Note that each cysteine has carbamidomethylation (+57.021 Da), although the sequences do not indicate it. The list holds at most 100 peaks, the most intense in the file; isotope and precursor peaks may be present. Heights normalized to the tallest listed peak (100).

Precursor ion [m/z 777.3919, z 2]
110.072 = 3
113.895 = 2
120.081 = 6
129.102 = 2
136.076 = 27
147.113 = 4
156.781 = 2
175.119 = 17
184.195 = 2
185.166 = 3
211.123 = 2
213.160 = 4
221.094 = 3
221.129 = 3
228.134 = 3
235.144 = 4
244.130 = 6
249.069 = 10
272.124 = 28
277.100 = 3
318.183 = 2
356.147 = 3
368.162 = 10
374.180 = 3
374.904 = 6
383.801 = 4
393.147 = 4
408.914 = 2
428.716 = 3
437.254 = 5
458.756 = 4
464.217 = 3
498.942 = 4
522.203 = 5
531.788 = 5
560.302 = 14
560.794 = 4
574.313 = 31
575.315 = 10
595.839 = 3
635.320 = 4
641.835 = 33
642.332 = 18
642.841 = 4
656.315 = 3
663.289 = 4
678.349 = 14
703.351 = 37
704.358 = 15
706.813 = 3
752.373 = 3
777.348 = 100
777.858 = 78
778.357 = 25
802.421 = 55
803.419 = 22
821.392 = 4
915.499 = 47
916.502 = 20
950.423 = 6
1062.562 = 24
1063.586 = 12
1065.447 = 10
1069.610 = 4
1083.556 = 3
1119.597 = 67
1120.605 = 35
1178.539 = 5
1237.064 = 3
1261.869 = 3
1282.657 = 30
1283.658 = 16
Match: GDVYGFLVEHYVR [99%]
Intensity explained: 62%
Bond coverage: 9 of 12
Species: Homo sapiens
Neutral mass: 1552.769 Da
Residues the ladder does not order: G1-V3, Y11-V12
Fragment assignments:
ion	m/z
imm. H	110.072
imm. F	120.081
imm. Y	136.076
y1	175.119
int(LV-CO)	185.166
int(LV)	213.160
int(YG)	221.094
a3	244.130
b3	272.124
int(GFL)	318.183
int(YGF)	368.162
y3	437.254
y8^2+	531.788
y9^2+	560.302
y4	574.313
y4 M+1	575.315
y10^2+	641.835
y10^2+ M+1	642.332
y5	703.351
y5 M+1	704.358
b7	752.373
y6	802.421
y6 M+1	803.419
y7	915.499
y7 M+1	916.502
y8	1062.562
y9	1119.597
y9 M+1	1120.605
y10	1282.657
y10 M+1	1283.658

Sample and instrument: Sampled organism(s): Homo sapiens. Fragmentation by HCD.